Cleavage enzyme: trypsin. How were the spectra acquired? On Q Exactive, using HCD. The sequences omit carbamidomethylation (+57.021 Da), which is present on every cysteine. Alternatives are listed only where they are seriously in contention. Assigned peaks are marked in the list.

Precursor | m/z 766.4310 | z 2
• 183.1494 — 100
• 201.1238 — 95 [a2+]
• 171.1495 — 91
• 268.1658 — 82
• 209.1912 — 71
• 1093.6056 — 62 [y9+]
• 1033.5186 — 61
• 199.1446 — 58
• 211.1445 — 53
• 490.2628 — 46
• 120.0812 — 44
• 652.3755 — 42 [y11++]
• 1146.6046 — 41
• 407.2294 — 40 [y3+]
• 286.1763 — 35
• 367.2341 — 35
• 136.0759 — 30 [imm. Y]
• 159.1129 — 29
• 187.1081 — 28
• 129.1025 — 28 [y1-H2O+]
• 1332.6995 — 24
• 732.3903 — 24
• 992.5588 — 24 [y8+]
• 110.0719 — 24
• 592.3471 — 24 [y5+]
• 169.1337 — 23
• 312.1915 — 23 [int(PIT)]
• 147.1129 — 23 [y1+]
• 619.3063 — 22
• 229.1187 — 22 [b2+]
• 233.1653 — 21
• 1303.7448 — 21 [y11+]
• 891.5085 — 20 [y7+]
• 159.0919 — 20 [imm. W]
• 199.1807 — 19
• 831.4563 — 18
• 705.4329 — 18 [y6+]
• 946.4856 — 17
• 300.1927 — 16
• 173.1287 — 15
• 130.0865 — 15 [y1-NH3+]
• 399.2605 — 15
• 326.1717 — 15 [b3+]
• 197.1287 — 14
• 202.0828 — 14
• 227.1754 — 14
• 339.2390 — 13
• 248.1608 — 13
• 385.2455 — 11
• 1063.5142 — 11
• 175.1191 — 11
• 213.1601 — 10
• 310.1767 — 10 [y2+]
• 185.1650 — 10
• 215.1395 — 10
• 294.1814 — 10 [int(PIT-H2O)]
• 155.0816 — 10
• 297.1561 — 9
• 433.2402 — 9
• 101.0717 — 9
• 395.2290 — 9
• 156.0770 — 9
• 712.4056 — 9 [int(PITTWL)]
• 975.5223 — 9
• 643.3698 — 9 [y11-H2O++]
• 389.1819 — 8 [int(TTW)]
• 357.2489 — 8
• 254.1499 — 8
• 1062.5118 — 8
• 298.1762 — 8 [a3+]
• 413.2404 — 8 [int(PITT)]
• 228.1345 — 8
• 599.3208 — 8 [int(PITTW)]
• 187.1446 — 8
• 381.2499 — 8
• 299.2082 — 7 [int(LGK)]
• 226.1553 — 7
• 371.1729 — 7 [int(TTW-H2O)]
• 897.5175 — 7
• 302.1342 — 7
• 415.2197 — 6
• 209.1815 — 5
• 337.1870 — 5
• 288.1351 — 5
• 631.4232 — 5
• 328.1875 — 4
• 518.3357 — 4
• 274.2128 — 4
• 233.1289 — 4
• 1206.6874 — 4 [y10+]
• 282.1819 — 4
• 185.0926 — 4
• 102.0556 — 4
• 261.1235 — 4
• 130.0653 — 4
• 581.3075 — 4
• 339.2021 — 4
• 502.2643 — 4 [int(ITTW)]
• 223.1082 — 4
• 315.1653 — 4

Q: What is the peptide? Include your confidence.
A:
- DIPITTWLGKPYK | confident